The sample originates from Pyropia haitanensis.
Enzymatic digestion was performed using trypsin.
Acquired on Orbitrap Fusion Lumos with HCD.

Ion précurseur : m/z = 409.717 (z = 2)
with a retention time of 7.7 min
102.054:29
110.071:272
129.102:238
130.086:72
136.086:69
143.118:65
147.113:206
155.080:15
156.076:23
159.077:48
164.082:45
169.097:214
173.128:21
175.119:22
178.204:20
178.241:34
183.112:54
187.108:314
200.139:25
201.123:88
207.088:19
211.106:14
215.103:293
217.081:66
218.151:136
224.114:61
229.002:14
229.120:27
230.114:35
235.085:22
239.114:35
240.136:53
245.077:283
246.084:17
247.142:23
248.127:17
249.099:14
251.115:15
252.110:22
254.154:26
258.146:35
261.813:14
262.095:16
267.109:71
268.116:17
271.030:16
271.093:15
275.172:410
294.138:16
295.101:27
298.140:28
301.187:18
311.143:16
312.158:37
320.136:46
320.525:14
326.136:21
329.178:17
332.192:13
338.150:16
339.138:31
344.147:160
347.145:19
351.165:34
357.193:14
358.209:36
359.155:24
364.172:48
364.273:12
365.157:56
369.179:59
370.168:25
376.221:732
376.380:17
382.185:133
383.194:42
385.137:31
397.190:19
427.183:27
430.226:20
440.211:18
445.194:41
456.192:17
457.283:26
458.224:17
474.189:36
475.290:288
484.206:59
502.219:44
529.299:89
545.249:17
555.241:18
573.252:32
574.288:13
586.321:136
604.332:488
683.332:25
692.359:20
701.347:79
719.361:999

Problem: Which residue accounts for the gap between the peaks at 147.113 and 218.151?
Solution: Gap: 71.038 | Match: alanine (A) | Residue mass: 71.037

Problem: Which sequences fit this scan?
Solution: VDEVTGAK, probability 99%

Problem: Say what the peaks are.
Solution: {"y7": 719.361, "y4": 376.221, "y6": 604.332, "y3": 275.172, "a2": 187.108, "b2": 215.103, "y5": 475.290, "internal DE": 245.077, "y1-H2O": 129.102, "y1": 147.113, "b3": 344.147, "y2": 218.151, "y6-H2O": 586.321, "y2-NH3": 201.123, "y7-H2O": 701.347, "y1-NH3": 130.086, "internal DE-CO": 217.081, "internal TG": 159.077, "internal DEVT": 445.194, "y4-H2O": 358.209, "internal TGA": 230.114, "y3-NH3": 258.146, "Imm-E": 102.054, "internal EV": 229.120, "y5-H2O": 457.283, "y2-H2O": 200.139, "b3-H2O": 326.136, "internal EV-H2O": 211.106}